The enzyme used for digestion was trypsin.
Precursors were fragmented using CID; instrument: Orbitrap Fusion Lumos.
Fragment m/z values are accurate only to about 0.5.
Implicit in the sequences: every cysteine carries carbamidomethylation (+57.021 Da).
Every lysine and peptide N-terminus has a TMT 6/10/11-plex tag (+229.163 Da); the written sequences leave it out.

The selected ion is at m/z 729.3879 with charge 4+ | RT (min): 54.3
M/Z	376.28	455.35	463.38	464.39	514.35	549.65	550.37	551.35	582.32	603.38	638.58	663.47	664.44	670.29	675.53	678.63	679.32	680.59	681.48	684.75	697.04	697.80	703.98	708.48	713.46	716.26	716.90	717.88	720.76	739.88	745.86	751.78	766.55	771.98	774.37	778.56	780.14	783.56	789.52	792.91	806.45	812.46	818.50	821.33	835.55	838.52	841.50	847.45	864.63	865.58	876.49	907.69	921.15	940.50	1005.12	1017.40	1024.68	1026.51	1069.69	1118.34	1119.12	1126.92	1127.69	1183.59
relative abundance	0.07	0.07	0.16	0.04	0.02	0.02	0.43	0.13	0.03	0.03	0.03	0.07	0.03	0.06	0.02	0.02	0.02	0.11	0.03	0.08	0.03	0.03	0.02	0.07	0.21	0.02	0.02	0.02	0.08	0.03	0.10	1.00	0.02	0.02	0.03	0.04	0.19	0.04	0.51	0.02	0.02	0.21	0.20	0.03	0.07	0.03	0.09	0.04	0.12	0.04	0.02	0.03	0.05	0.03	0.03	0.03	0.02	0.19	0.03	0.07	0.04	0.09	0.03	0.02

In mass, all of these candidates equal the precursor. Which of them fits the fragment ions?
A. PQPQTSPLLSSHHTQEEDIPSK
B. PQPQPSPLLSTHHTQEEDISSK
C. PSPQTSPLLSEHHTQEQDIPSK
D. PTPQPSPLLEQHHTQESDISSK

Option B.

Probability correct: 99%
Peak labels:
376.28 → y1
463.38 → y2
550.37 → y3
778.56 → y5
907.69 → y6
921.15 → y14 2+
1026.51 → y16 2+
684.75 → y16 3+
455.35 → b2
680.59 → b4
1126.92 → b18 2+
751.78 → b18 3+
789.52 → b19 3+
818.50 → b20 3+
713.46 → y17 3+ or b17 3+
864.63 → y13 2+ or b6
464.39 → y2 isotope
551.35 → y3 isotope
681.48 → b4 isotope